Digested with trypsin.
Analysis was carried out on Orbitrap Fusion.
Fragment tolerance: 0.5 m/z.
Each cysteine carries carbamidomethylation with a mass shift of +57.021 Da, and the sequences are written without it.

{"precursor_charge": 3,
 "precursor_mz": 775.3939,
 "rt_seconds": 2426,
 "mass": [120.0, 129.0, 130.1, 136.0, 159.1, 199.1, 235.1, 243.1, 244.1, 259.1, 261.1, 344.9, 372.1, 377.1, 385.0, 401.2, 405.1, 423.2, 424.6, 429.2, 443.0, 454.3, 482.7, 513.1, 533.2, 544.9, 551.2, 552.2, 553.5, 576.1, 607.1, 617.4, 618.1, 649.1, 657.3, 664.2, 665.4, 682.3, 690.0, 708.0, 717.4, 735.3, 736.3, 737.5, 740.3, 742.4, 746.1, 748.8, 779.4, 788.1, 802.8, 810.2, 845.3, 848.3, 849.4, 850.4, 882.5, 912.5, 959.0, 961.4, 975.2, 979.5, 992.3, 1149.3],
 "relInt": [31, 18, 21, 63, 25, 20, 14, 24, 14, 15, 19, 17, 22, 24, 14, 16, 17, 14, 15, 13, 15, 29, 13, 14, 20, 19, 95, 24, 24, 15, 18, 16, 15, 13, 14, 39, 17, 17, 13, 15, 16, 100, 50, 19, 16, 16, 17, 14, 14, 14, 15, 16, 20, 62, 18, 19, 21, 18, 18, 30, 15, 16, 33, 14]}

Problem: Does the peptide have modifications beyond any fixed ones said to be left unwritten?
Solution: No.

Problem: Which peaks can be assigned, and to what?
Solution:
immonium F	120.0
y1-H2O	129.0
immonium Y	136.0
y8^2	424.6
y5	551.2
y5 iso1	552.2
b10^2	553.5
y6	664.2
y6 iso1	665.4
b12^2	682.3
y7	735.3
y7 iso1	736.3
y13^2	740.3
b7	788.1
b8	845.3
y8	848.3
y8 iso1	849.4
y16^2	882.5
y9	961.4
b18^2	979.5
b9	992.3

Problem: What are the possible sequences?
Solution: TQDSEINGFIEELIALPSGYK
How sure: almost certain

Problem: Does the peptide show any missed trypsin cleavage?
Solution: No.